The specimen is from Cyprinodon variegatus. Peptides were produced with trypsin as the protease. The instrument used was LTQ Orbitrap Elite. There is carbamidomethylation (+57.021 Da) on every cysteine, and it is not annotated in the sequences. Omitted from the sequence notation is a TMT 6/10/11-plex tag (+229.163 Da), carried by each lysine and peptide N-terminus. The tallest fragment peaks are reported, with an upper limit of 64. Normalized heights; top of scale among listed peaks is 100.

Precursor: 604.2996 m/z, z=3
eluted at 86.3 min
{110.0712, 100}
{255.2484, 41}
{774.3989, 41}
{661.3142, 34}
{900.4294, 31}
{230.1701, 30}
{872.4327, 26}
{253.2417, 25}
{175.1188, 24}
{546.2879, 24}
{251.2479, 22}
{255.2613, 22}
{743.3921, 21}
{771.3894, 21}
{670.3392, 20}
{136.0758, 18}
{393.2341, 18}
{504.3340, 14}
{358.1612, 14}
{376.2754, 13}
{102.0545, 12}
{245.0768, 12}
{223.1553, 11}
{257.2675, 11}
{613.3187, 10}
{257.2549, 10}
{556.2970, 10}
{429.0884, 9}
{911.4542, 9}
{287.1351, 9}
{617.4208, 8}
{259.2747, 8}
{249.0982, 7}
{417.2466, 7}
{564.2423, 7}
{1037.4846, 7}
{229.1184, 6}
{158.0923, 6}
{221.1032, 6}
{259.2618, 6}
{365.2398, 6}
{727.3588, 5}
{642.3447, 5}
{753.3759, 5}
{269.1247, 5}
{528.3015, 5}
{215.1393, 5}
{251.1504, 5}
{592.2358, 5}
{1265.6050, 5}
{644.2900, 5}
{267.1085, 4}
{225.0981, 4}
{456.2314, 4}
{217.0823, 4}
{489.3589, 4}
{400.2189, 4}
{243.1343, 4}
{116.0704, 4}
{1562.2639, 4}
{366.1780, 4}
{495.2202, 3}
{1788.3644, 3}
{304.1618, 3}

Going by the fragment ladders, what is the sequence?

The 3+ precursor ion, m/z 604.2996, has neutral mass 1809.877 Da.

y ions: C-terminus first, starting mass water plus a proton (19.018):
y1 175.1188: +156.1010 = R
y2 304.1618: +129.0430 = E
y3 417.2466: +113.0848 = L/I
y4 546.2879: +129.0413 = E
y5 661.3142: +115.0263 = D
y6 774.3989: +113.0847 = L/I
y7 911.4542: +137.0553 = H
Interval from the last y ion to the full peptide (MH+): 899.43 = a gap, not read here

Beginning at a proton (1.007), read the b ions from the N-terminus:
b1 393.2341: +392.2268 = Y with the terminal +229.16
b2 556.2970: +163.0629 = Y
b3 613.3187: +57.0217 = G
b4 670.3392: +57.0205 = G
b5 771.3894: +101.0502 = T
b6 900.4294: +129.0400 = E
b7 1037.4846: +137.0552 = H
b9 1265.6050: +228.1204 = a gap that could be D + L/I, or E + V

Matched to YYGGTEHIDELER, 1809.874 Da calc. Note that the steps do not separate L from I.

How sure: near certain
Marked peaks: y1 at 175.12 | y2 at 304.16 | y3 at 417.25 | y4 at 546.29 | y5 at 661.31 | y6 at 774.40 | y7 at 911.45 | y7²⁺ at 456.23 | b1 at 393.23 | b2 at 556.30 | b3 at 613.32 | b4 at 670.34 | b5 at 771.39 | b6 at 900.43 | b7 at 1037.48 | b9 at 1265.61 | y1-NH3 at 158.09 | y2-NH3 at 287.14 | y3-NH3 at 400.22 | y5-NH3 at 644.29 | b5-H2O at 753.38 | a1 at 365.24 | a2 at 528.30 | a4 at 642.34 | a5 at 743.39 | a6 at 872.43 | internal EL-CO at 215.14 | internal DE-CO at 217.08 | internal HI-CO at 223.16 | internal ID at 229.12 | internal EL at 243.13 | internal DE at 245.08 | internal EH-H2O at 249.10 | internal HI at 251.15 | internal EH at 267.11 | internal IDE at 358.16 | internal HID at 366.18 | internal EHID at 495.22 | immonium E at 102.05 | immonium H at 110.07 | immonium Y at 136.08 | whole tag at 230.17